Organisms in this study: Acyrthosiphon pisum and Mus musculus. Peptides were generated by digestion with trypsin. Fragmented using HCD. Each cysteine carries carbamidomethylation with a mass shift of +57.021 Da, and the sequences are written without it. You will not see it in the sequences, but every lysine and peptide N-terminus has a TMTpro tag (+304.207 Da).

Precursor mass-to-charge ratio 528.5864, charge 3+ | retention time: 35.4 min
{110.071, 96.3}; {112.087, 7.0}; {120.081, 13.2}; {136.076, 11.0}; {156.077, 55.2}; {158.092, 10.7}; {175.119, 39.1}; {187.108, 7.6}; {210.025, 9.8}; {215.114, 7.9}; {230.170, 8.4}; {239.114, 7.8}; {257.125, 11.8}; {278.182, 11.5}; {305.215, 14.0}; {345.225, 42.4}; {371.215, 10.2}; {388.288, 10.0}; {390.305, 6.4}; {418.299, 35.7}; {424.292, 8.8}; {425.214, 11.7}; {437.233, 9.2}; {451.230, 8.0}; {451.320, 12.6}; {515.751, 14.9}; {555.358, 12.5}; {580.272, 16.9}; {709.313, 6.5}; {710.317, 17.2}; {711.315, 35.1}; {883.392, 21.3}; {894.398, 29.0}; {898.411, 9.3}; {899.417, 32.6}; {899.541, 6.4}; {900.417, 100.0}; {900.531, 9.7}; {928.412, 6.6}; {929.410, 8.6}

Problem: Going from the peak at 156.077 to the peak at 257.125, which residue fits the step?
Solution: The residue matching the gap of 101.048 is threonine (T), residue mass 101.048.

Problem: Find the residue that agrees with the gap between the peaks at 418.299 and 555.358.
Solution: Taking the difference yields 137.059, in agreement with histidine (H), residue mass 137.059.

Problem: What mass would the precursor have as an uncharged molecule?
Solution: Multiplying (m/z − 1.00728) by 3 gives a neutral mass of 1582.737 Da.

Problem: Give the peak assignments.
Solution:
y(1) +H: 156.077
y(2) +T: 257.125
y(4) +PA: 425.214
b(1) +I: 418.299
b(2) +H: 555.358
b(2)++: 278.182
b(4)++ +EG: 371.215
b(5)++ +C: 451.230
b(6)++ +E: 515.751
b(7)++ +E: 580.272
y(2)-H2O: 239.114
a(1): 390.305
imm. H: 110.071
cleaved tag: 305.215

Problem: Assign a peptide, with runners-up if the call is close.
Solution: IHEGCEEPATH 0.99